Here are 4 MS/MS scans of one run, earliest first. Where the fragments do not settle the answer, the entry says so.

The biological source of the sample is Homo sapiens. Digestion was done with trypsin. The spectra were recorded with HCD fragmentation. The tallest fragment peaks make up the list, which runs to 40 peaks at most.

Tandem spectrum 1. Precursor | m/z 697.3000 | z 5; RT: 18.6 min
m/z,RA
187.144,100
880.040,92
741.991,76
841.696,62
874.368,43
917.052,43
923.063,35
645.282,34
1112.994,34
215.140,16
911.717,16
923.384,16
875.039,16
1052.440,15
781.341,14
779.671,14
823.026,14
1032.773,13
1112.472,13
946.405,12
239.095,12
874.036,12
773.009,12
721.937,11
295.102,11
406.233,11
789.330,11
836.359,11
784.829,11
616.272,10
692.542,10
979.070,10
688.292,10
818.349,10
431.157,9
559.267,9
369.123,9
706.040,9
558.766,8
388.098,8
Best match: TLNGGSDAQDGNQPQHNGESNEDSKDNHEASTK selected as M+1 [60%]; TLN[Deamidated]GGSDAQDGNQPQHNGESNEDSKDNHEASTK [10%]; TLNGGSDAQDGN[Deamidated]QPQHNGESNEDSKDNHEASTK [10%]
Observed mass: 3481.464 Da (M+1 peak)
Assignments, taking the likeliest candidate: 187.144 a2 | 215.140 b2 | 406.233 y4 | 558.766 y10++ | 559.267 y10++ 13C | 616.272 y11++ | 645.282 b7 | 741.991 y20+++ | 781.341 y14++ | 841.696 y23+++ | 874.368 y16++ | 880.040 y24+++ | 946.405 y26+++ | 1032.773 y29+++ | 1052.440 b21-H2O++ | 1112.472 y20++

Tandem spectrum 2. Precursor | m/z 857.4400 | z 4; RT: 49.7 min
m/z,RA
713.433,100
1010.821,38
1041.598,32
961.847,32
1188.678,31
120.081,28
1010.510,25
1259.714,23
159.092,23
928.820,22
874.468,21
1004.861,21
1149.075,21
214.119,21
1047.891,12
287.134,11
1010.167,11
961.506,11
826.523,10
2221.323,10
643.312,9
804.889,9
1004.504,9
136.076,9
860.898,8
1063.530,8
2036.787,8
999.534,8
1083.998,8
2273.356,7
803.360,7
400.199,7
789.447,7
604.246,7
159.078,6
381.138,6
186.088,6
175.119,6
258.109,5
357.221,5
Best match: TGQEQVYYVGHSQGTTIGFIAFSQIPELAKR selected as M+1 [50%]; TGQEQVYYVGHSQ[Deamidated]GTTIGFIAFSQIPELAKR [35%]
Observed mass: 3425.731 Da (M+1 peak)
Assignments, taking the likeliest candidate: 120.081 imm. F | 136.076 imm. Y | 159.078 b2 | 175.119 y1 | 186.088 internal GQ | 258.109 internal QE | 287.134 b3 | 357.221 y6++ | 643.312 b6 | 713.433 y6 | 826.523 y7 | 961.506 y26+++ | 961.847 y26+++ 13C | 1041.598 y9 | 1188.678 y10 | 1259.714 y11

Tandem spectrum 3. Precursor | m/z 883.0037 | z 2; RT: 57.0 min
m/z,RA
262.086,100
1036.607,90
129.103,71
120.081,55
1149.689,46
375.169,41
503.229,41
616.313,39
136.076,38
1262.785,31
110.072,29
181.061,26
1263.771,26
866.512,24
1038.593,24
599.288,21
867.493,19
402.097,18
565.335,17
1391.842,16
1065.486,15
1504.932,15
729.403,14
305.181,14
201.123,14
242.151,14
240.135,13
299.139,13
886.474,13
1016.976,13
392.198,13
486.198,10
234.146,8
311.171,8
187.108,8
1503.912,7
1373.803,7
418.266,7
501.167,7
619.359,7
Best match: NM[Oxidation]LQLIGITSLFIASK [99%]
Modified residues: oxidation on M2; Backbone bonds with an ion: 10 of 15; Observed mass: 1763.993 Da
Assignments: 120.081 imm. F | 129.103 y1-H2O | 201.123 internal SL | 234.146 y2 | 242.151 internal LQ | 262.086 b2 | 305.181 y3 | 311.171 b3-CH4SO | 375.169 b3 | 418.266 y4 | 486.198 b4-NH3 | 503.229 b4 | 565.335 y5 | 599.288 b5-NH3 | 616.313 b5 | 729.403 b6 | 866.512 y8 | 1036.607 y10 | 1149.689 y11 | 1262.785 y12 | 1373.803 y13-NH3 | 1503.912 y14

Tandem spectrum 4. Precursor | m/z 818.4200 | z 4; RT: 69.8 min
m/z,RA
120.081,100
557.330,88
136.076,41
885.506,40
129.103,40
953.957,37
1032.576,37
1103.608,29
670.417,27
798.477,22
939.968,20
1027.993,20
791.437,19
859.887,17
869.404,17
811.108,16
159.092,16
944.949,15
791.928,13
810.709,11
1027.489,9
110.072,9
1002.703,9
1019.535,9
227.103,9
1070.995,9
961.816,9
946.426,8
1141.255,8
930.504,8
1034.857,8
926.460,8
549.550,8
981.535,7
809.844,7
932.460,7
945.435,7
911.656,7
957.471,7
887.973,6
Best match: TGQEQVYYVGHSQGTTIGFIAFSQIPELAK selected as M+1 [90%]
Modified residues: none; Backbone bonds with an ion: 8 of 29; Observed mass: 3269.651 Da (M+1 peak)
Assignments: 110.072 imm. H | 120.081 imm. F | 129.103 y1-H2O | 136.076 imm. Y | 227.103 internal PE | 557.330 y5 | 670.417 y6 | 798.477 y7 | 859.887 b16-H2O++ | 885.506 y8 | 944.949 b18-H2O++ | 945.435 b18-NH3++ | 953.957 b18++ | 1027.489 b19++ | 1027.993 b19++ 13C | 1032.576 y9 | 1103.608 y10